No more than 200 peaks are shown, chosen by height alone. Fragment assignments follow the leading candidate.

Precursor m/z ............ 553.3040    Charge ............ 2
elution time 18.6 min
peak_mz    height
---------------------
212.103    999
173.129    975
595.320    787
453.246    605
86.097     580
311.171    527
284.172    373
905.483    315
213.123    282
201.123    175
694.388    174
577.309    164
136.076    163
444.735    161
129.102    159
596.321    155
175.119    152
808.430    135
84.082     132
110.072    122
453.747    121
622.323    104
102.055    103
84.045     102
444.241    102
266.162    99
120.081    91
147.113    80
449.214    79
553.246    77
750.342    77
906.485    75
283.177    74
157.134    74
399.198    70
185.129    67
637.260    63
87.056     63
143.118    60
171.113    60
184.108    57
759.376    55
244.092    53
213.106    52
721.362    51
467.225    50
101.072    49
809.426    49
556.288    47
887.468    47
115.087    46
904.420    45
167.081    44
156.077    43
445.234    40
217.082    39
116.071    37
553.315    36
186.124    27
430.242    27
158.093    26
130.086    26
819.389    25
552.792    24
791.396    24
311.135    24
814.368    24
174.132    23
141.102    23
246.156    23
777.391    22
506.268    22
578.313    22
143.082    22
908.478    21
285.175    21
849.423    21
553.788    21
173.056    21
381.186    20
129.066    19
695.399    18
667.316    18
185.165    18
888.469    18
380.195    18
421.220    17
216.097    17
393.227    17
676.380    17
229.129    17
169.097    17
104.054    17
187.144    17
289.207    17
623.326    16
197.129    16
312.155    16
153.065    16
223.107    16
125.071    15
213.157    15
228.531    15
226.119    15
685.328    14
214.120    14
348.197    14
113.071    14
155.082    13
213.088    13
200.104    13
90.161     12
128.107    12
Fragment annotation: 84.08 [immonium K-NH3], 86.10 [immonium L/I], 87.06 [immonium N], 110.07 [immonium H], 129.10 [y1-H2O], 130.09 [y1-NH3], 147.11 [y1], 173.13 [a2], 174.13 [a2 iso1], 184.11 [internal-PN-CO], 186.12 [internal-NV-CO], 197.13 [internal-VP], 201.12 [b2], 212.10 [internal-PN], 213.11 [internal-PN iso1], 214.12 [internal-NV], 266.16 [y2-H2O], 284.17 [y2], 285.18 [y2 iso1], 311.17 [internal-PNV], 312.16 [internal-PVD], 381.19 [y3-H2O], 399.20 [y3], 444.24 [y8-H2O++], 444.74 [y8-NH3++], 445.23 [y8-NH3++ iso1], 449.21 [internal-PVDH], 453.25 [y8++], 453.75 [y8++ iso1], 577.31 [y5-H2O], 578.31 [y5-H2O iso1], 595.32 [y5], 596.32 [y5 iso1], 622.32 [internal-PNVPVD], 623.33 [internal-PNVPVD iso1], 676.38 [y6-H2O], 694.39 [y6], 808.43 [y7], 809.43 [y7 iso1], 887.47 [y8-H2O], 888.47 [y8-H2O iso1], 905.48 [y8], 906.49 [y8 iso1]
Suggested sequence: SLPNVPVDHK
Assignment confidence: near certain
Modifications: none
Elemental formula: C49H80N14O15
Theoretical neutral mass: 1104.5928 Da
Precursor mass error: +0.6 ppm
Explained intensity: 73%
Backbone bonds with an ion: 7 of 9
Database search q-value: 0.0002
Source protein: Dihydrolipoyl dehydrogenase (lpdA, Q1D4M9)
Position in protein: 150-159
Taxon: Myxococcus xanthus
Order taken from the database: S1-L2, P6-V7
Looks chimeric with: TDKPSSTEEEYFAR (3+, m/z 553.92): 175.12 [y1], 217.08 [b2], 246.16 [y2], 393.23 [y3], 556.29 [y4], 685.33 [y5], 814.37 [y6]

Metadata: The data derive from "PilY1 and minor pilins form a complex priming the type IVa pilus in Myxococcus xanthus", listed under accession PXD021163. Biological source: Myxococcus xanthus DK 1622. Sample details: strain: DK1622 derivative. The proteins underwent trypsin digestion. The experiment used Q Exactive as its mass spectrometer.